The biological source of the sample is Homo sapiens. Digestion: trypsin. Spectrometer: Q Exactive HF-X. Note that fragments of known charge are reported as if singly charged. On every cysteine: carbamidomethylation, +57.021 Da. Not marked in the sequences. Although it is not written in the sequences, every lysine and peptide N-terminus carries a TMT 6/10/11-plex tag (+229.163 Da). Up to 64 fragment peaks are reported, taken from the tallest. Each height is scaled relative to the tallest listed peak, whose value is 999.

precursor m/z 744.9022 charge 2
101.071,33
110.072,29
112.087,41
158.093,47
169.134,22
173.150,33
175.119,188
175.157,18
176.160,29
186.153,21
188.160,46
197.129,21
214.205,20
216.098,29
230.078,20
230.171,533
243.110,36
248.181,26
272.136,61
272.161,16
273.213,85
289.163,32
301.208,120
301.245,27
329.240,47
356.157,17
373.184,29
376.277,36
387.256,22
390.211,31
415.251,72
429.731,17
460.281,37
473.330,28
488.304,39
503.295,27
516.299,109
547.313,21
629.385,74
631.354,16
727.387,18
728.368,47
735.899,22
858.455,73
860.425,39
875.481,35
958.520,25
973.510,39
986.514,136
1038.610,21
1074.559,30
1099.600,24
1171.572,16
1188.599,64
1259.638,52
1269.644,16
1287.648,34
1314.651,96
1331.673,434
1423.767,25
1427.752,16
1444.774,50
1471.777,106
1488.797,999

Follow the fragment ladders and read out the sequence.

The precursor appears at m/z 744.9022 with charge 2+; its neutral mass is 1487.790 Da.

y series read C-terminus first; origin at water plus a proton (19.018):
y1 175.119: +156.101 = R
y2 289.163: +114.044 = N
y3 390.211: +101.048 = T
y4 503.295: +113.084 = L/I
y5 631.354: +128.059 = Q
y7 860.425: +229.071 = a gap that fits D + N (order open)
y8 973.510: +113.085 = L/I
y9 1074.559: +101.049 = T
y10 1188.599: +114.040 = N
MH+ - last y ion: 300.20 = A with the terminal +229.16

b ladder as read from the N-terminus, with a proton (1.007) as the base:
b1 301.208: +300.201 = A with the terminal +229.16
b2 415.251: +114.043 = N
b3 516.299: +101.048 = T
b4 629.385: +113.086 = L/I
b6 858.455: +229.070 = a gap that fits D + N (order open)
b7 986.514: +128.059 = Q
b8 1099.600: +113.086 = L/I
From the final b ion to the whole peptide (MH+ minus water): 371.19 = residues not identified by this step

Sequence with mass gaps: ANTL(229.070 Da)QLTNR. L is written for L/I.

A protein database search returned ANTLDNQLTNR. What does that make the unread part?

DN weighs 229.070, for the gap of 229.070.
Calculated mass 1487.790 Da; observed 1487.790 Da.

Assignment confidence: 99%
Assignments:
175.119	y1
289.163	y2
390.211	y3
503.295	y4
631.354	y5
860.425	y7
973.510	y8
1074.559	y9
1188.599	y10
301.208	b1
415.251	b2
516.299	b3
629.385	b4
858.455	b6
986.514	b7
1099.600	b8
158.093	y1-NH3
272.136	y2-NH3
373.184	y3-NH3
728.368	y6-NH3
1171.572	y10-NH3
727.387	b5-NH3
273.213	a1
387.256	a2
488.304	a3
958.520	a7
735.899	parent-H2O 2+
1488.797	parent
101.071	immonium Q
112.087	immonium R-NH3
230.171	intact tag